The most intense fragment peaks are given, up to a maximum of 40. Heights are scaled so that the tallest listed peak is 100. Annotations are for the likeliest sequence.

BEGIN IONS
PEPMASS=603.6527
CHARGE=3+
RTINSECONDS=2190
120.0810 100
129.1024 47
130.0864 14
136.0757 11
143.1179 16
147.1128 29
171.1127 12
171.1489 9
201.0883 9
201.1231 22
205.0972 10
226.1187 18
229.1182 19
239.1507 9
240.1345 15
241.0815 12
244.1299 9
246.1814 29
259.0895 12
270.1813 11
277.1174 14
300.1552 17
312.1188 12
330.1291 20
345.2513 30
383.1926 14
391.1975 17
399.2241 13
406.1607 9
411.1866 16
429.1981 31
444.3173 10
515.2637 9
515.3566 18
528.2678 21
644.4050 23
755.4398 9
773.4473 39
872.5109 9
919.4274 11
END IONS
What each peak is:
120.0810: b2-H2O^2
129.1024: y1-H2O
130.0864: y1-NH3
143.1179: int. AV-CO
147.1128: y1
171.1127: int. AV
201.0883: int. EA
201.1231: int. VE-CO
205.0972: int. FG
229.1182: int. VE
239.1507: b2-H2O
240.1345: b2-NH3
246.1814: y2
270.1813: int. AVV
277.1174: int. FE
300.1552: int. AVE
312.1188: int. EEA-H2O
330.1291: int. EEA
345.2513: y3
399.2241: int. EAVV
406.1607: int. FEE
429.1981: int. AVEE
444.3173: y4
515.2637: b4-H2O
515.3566: y5
644.4050: y6
755.4398: y7-H2O
773.4473: y7
872.5109: y8
919.4274: b8-H2O
Likeliest peptide: QKFEEFGAVEEAVVVK (0.99)
Modifications: none
Calculated monoisotopic mass: 1807.9356 Da
Observed mass: 1807.936 Da
Stretches of unproven order: Q1-A8

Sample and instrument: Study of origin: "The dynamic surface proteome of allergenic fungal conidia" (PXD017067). Experimental condition: organism: Alternaria alternata; material: resting conidia. The protease here was trypsin. Recorded on Q Exactive.